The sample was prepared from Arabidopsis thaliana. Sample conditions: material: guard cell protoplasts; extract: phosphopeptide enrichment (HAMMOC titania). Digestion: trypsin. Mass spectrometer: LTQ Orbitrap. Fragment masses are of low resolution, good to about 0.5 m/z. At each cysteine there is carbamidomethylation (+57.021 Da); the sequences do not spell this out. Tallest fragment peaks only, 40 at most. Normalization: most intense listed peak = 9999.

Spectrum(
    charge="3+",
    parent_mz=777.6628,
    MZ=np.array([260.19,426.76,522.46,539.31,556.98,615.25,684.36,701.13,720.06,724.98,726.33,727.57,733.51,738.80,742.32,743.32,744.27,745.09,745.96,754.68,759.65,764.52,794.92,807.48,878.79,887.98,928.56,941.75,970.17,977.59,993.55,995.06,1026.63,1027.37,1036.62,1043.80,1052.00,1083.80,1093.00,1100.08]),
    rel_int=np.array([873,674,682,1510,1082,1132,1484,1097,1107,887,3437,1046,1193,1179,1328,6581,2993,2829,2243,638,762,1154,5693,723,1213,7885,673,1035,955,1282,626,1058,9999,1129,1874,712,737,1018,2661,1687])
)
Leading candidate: DNLTLWTSDMQDES[Phospho]PEEIK
Certainty: 0.95
PTMs: phosphorylation on S14
Formula: C95H148N23O41PS
Theoretical neutral mass: 2329.9661 Da
Share of listed intensity explained: 65%
Bond coverage: 8 of 18
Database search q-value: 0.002
Order not shown by the fragments: D1-L3, T4-L5, T7-S8, D9-Q11, D12-S14, P15-E17
Peak labels: 260.19 = y2; 615.25 = y5; 1026.63 = y8; 701.13 = y11 2+; 794.92 = y13 2+; 887.98 = y14 2+; 995.06 = y16 2+; 743.32 = b6; 1036.62 = b17 2+; 1093.00 = b18 2+; 684.36 = y6-H3PO4; 928.56 = y8-H3PO4; 878.79 = y14-H2O 2+; 539.31 = b5-H2O; 726.33 = b6-NH3; 1027.37 = b17-H2O 2+; 1043.80 = b18-H3PO4 2+; 1083.80 = b18-H2O 2+